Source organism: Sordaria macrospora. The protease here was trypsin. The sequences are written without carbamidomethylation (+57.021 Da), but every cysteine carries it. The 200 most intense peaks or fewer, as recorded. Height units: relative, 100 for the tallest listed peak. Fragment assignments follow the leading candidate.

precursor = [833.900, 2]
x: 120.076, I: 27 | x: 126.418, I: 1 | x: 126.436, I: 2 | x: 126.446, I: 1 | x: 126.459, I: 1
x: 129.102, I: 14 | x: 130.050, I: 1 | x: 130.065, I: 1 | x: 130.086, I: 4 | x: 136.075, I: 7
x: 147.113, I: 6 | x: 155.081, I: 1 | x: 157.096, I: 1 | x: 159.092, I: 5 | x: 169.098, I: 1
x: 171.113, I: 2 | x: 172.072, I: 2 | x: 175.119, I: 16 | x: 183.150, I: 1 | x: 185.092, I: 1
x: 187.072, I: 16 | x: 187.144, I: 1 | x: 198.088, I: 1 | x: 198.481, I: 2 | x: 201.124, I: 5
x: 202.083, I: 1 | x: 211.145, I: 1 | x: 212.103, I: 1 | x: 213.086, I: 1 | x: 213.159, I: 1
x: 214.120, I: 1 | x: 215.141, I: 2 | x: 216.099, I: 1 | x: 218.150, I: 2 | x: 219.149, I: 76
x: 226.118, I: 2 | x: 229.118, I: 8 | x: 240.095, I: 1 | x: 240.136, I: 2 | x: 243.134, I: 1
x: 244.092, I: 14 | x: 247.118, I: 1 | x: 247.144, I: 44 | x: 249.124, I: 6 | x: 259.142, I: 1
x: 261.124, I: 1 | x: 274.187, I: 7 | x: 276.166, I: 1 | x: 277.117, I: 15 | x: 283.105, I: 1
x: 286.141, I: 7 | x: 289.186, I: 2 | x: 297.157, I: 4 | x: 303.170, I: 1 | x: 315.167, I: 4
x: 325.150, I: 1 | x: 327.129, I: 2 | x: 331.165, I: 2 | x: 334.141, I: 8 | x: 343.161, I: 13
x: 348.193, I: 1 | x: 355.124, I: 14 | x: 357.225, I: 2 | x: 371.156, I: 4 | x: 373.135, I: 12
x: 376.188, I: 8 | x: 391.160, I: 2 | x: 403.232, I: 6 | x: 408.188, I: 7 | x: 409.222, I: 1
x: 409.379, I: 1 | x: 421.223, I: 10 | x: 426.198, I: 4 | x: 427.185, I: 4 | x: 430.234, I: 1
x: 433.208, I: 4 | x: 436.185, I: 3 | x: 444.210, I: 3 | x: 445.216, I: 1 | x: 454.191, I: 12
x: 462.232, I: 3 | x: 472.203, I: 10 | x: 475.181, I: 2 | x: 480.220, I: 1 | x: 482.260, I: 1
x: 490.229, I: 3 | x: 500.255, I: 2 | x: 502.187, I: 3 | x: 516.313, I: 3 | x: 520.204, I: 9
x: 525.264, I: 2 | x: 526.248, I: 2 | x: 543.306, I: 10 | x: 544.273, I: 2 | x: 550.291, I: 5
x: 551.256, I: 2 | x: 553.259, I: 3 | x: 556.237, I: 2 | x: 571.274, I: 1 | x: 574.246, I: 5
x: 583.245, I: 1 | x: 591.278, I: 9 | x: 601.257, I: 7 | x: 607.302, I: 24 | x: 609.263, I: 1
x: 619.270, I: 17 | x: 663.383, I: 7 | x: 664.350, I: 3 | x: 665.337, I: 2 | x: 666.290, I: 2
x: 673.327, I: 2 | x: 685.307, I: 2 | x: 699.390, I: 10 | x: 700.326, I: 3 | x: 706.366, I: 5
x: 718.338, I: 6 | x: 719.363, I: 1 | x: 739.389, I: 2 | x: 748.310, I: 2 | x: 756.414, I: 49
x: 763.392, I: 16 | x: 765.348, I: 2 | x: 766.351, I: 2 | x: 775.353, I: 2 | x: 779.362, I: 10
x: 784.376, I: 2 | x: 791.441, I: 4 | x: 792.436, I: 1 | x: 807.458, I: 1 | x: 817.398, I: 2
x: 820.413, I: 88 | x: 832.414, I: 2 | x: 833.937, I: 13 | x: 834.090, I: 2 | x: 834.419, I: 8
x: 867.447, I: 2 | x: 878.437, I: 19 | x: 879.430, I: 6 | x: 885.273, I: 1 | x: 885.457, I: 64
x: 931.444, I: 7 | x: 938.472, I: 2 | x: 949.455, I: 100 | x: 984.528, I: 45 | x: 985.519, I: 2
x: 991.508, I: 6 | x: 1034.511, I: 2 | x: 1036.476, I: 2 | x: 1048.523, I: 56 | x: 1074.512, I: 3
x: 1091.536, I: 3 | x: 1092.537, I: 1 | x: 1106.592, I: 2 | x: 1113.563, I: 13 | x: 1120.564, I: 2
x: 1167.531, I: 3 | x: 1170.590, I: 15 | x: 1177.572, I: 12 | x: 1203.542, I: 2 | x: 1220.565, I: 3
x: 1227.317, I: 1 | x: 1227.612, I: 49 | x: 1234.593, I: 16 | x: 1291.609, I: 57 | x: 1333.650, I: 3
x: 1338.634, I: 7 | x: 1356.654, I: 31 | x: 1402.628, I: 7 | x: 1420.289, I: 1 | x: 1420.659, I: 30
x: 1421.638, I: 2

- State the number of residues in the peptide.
  Its length is 15 residues.

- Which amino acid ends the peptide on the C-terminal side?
  The residue is arginine (R).

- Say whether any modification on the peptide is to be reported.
  Yes. To be listed: oxidation on M13.

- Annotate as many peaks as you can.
  175.119: y1+; 274.187: y2+; 421.223: y3+; 607.302: y4+; 706.366: y5+; 763.392: y6+; 820.413: y7+; 949.455: y8+; 1048.523: y9+; 1177.572: y10+; 1234.593: y11+; 1291.609: y12+; 1420.659: y13+; 247.144: b2+; 376.188: b3+; 433.208: b4+; 490.229: b5+; 619.270: b6+; 718.338: b7+; 357.225: y3-CH4SO+; 543.306: y4-CH4SO+; 699.390: y6-CH4SO+; 756.414: y7-CH4SO+; 885.457: y8-CH4SO+; 931.444: y8-H2O+; 984.528: y9-CH4SO+; 1113.563: y10-CH4SO+; 1170.590: y11-CH4SO+; 1227.612: y12-CH4SO+; 1356.654: y13-CH4SO+; 775.353: y14-H2O++; 601.257: b6-H2O+; 700.326: b7-H2O+; 219.149: a2+; 348.193: a3+; 462.232: a5+; 591.278: a6+; 129.102: int GV-CO; 157.096: int GV; 187.072: int EG; 201.124: int EV-CO; 214.120: int GGV; 229.118: int EV; 244.092: int EGG; 249.124: int FE-CO; 277.117: int FE; 286.141: int GEV; 334.141: int FEG; 343.161: int GGEV; 373.135: int EGGE; 391.160: int FEGG; 159.092: immonium W

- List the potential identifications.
  #1 VFEGGEVEGGVWM[Oxidation]VR (confidence 99%)

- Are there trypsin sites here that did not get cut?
  Count: 0.

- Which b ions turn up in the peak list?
  b2, b3, b4, b5, b6 and b7.

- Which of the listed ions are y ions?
  y1, y2, y3, y4, y5, y6, y7, y8, y9, y10, y11, y12 and y13.